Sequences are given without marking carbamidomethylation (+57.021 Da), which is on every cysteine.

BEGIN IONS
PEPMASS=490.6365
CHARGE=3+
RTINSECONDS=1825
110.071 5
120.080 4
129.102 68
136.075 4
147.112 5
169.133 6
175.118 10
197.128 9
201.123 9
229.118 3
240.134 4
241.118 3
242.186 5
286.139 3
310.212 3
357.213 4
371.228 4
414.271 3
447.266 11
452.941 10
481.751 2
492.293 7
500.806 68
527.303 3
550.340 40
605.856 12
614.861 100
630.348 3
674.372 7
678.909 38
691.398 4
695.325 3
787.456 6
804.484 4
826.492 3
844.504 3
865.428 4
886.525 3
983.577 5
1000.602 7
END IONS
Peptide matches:
1. IKEVPVIFVNRR | confident, 99%
Mods: none; Error: -0.1 ppm; Matched intensity: 75%; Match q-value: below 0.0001; Neutral mass: 1468.888 Da; Order not fixed by the main ion series: P5-V6, F8-R11
Peak labels: 614.861 -> y10^2+, 500.806 -> y8^2+, 550.340 -> y9^2+, 678.909 -> y11^2+, 605.856 -> y10-H2O^2+, 175.118 -> y1, 452.941 -> y11^3+, 201.123 -> internal EV-CO, 197.128 -> internal VP, 1000.602 -> y8, 492.293 -> y8-NH3^2+, 674.372 -> y5-NH3, 787.456 -> y6-NH3, 169.133 -> internal VP-CO, 242.186 -> b2, 983.577 -> y8-NH3, 120.080 -> immonium F, 371.228 -> b3, 357.213 -> internal KEV, 691.398 -> y5, 804.484 -> y6, 310.212 -> internal PVI, 229.118 -> internal EV, 886.525 -> y7-NH3, 527.303 -> y4-NH3

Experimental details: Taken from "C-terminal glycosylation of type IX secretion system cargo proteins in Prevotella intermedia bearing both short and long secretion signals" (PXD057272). Sample: Prevotella intermedia ATCC 25611 = DSM 20706. The sample: strain: ATCC 25611; medium: brain-heart infusion and tryptic soy broth with hemin, vitamin K and cysteine; time: 24 h growth. Cleavage enzyme: trypsin. The data come from Orbitrap Fusion Lumos.